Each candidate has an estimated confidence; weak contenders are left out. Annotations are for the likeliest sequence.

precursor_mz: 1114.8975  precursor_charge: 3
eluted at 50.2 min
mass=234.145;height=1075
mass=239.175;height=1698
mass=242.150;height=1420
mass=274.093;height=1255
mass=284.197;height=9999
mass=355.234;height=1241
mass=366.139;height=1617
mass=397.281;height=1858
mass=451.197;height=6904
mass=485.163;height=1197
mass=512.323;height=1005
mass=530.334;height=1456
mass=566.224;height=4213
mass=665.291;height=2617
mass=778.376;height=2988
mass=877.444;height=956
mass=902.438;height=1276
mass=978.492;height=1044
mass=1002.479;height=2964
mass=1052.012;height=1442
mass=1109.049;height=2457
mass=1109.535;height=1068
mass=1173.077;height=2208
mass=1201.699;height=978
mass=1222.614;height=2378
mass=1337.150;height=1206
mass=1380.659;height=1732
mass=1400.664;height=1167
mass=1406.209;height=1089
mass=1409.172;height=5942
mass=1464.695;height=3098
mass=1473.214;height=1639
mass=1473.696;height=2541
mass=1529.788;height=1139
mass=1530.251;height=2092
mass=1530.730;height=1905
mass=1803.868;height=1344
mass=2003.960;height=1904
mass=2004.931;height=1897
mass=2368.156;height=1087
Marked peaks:
| m/z | ion |
|---|---|
| 234.15 | y2 |
| 242.15 | internal LQ |
| 284.20 | b3 |
| 355.23 | internal ILQ |
| 397.28 | b4 |
| 451.20 | y4 |
| 566.22 | y5 |
| 665.29 | y6 |
| 778.38 | y7 |
| 877.44 | y8 |
| 902.44 | y16++ |
| 978.49 | y9 |
| 1002.48 | y18++ |
| 1052.01 | y19++ |
| 1173.08 | y21++ |
| 1222.61 | y22++ |
| 1337.15 | y24++ |
| 1380.66 | y25++ |
| 1400.66 | y26-NH3++ |
| 1409.17 | y26++ |
| 1464.70 | y27-NH3++ |
| 1473.21 | y27++ |
| 1803.87 | y16 |
| 2003.96 | y18 |
Suggested sequence: AVILQGSNDVELVAEGNSRFTYTVLVDGC(+57.02)SK selected as M+1
Assignment confidence: probable, 85%
Alternative assignments: none
Modifications: carbamidomethylation on C29
Chemical formula: C144H233N39O50S
Theoretical neutral mass: 3340.6609 Da
Protein's organism: Homo sapiens
Observed mass: 3341.671 Da (M+1 peak)
Stretches of unproven order: A1-I3, N8-D9, E11-L12, A14-E15, G16-Y22, G28-C29, S30-K31

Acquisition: Species sampled: Homo sapiens. Sample conditions: strain: primary adipose-derived stem cells; medium: StemPro E8 serum- and albumin-free medium; time: 24 h preconditioning; method: nanoUPLC C18 reversed phase, Q Exactive Plus, positive mode, label-free. Digestion protease: trypsin. Fragmentation used: HCD.